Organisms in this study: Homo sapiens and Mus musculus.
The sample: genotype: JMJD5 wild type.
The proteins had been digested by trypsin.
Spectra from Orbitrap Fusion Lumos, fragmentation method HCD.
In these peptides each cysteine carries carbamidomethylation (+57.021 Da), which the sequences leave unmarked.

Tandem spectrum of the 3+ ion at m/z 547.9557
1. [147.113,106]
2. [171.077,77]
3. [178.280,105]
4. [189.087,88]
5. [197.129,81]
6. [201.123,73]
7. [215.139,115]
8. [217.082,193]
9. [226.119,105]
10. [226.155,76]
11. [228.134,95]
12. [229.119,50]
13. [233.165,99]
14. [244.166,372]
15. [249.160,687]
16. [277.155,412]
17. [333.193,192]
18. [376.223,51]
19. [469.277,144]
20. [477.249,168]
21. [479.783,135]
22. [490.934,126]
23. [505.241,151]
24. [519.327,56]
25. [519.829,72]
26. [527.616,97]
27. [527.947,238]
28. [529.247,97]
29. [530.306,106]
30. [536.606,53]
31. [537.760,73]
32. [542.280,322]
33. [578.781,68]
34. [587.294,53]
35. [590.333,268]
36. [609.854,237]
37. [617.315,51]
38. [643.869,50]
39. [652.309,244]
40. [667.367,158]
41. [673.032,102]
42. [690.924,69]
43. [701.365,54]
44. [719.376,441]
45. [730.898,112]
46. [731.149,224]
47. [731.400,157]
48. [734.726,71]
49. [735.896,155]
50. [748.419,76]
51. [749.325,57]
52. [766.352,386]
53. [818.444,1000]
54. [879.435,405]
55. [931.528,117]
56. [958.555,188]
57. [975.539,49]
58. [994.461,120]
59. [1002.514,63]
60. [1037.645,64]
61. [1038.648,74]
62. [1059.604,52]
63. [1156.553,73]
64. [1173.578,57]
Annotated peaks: 244.17 = y2; 542.28 = p-NH3^3; 609.85 = y10^2; 667.37 = y11^2; 735.90 = y12^2; 469.28 = y4; 490.93 = y12^3; 147.11 = y1; 529.25 = b8-NH3^2; 226.16 = y2-H2O; 537.76 = b8^2; 1156.55 = b9-NH3; 578.78 = b9-NH3^2; 1173.58 = b9; 587.29 = b9^2
Leading candidate: [Carbamyl]-QHDIRSFFVPQPK
Confidence in the match: 0.65
Not ruled out: something else - 0.35